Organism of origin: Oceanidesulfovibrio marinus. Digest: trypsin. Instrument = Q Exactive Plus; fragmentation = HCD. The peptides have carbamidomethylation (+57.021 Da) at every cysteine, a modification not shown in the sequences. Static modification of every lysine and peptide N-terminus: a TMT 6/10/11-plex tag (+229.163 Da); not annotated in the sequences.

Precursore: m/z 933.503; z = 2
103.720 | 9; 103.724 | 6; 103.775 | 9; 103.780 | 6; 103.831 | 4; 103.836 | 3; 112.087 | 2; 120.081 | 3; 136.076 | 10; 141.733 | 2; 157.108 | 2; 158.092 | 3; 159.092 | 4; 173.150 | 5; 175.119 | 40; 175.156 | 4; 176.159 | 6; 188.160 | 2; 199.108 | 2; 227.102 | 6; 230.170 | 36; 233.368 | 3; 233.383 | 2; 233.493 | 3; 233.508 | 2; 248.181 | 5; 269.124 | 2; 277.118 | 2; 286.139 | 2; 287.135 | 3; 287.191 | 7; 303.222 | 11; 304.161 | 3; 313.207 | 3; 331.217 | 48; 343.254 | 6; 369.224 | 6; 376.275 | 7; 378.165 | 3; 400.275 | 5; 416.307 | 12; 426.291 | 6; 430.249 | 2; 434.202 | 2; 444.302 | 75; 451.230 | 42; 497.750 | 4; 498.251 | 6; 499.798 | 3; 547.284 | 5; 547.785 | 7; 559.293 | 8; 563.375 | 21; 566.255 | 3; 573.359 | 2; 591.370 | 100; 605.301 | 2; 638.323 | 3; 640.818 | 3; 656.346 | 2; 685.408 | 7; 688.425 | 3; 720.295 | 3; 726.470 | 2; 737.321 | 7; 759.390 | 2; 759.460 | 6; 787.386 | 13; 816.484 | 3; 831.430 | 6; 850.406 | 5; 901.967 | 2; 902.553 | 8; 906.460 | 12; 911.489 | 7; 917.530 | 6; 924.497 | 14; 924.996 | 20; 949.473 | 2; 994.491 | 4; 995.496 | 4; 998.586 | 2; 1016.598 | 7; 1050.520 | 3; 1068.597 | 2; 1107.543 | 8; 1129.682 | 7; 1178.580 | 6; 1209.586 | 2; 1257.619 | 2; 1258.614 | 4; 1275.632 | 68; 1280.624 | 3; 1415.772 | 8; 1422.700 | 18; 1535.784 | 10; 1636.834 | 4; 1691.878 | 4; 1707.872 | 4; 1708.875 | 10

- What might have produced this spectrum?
  #1 TLFPAGTVLGNDFER (prob. 0.99)

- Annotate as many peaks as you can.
  112.087 immonium R-17; 120.081 immonium F; 157.108 y1-18; 158.092 y1-17; 175.119 y1; 230.170 tag ion; 277.118 internal-FE; 287.135 y2-17; 303.222 a1; 304.161 y2; 331.217 b1; 416.307 a2; 426.291 b2-18; 434.202 y3-17; 444.302 b2; 451.230 y3; 563.375 a3; 566.255 y4; 573.359 b3-18; 591.370 b3; 638.323 y12^2; 688.425 b4; 720.295 y6-17; 737.321 y6; 759.390 y14-18^2; 759.460 b5; 816.484 b6; 850.406 y7; 917.530 b7; 924.497 precursor-18^2; 924.996 precursor-17^2; 949.473 y8; 998.586 b8-18; 1016.598 b8; 1050.520 y9; 1107.543 y10; 1129.682 b9; 1178.580 y11; 1257.619 y12-18; 1258.614 y12-17; 1275.632 y12; 1415.772 b12; 1422.700 y13; 1535.784 y14; 1691.878 b14

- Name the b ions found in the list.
  b1, b2, b3, b4, b5, b6, b7, b8, b9, b12 and b14.

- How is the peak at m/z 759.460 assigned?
  The ion at m/z 759.460 is b5, corresponding to the first 5 residues (TLFPA), charge 1+.

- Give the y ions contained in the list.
  y1, y2, y3, y4, y6, y7, y8, y9, y10, y11, y12, y13 and y14.